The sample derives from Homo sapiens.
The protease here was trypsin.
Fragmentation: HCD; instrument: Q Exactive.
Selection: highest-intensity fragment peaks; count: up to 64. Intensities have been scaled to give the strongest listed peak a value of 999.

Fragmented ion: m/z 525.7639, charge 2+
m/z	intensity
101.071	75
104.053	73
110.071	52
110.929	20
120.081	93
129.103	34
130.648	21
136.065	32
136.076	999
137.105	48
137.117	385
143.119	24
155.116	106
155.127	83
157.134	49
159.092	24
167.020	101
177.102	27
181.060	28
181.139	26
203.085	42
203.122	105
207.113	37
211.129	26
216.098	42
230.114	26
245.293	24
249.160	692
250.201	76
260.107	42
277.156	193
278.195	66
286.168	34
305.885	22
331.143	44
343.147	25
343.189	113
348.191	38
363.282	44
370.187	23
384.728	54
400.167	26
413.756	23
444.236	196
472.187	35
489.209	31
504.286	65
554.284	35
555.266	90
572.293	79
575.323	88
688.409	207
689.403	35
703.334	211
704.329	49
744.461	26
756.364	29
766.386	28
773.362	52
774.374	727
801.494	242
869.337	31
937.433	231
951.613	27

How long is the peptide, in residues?
Number of residues: 9.

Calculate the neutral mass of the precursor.
Mass (neutral) 1049.513 Da, computed as (m/z − 1.00728) × 2.

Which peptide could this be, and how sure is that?
- LYAMQTGMK(+8) 0.99

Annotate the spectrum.
immonium Q at 101.07; immonium M at 104.05; immonium Y at 136.08; y_1-H2O at 137.12; y_1 at 155.13; int AM at 203.09; int QT at 230.11; a_2 at 249.16; int MQ at 260.11; b_2 at 277.16; y_2 at 286.17; int AMQ at 331.14; y_3 at 343.19; b_3 at 348.19; y_4 at 444.24; y_5-H2O at 554.28; y_5-NH3 at 555.27; y_5 at 572.29; y_6 at 703.33; y_7-H2O at 756.36; y_7 at 774.37; y_8 at 937.43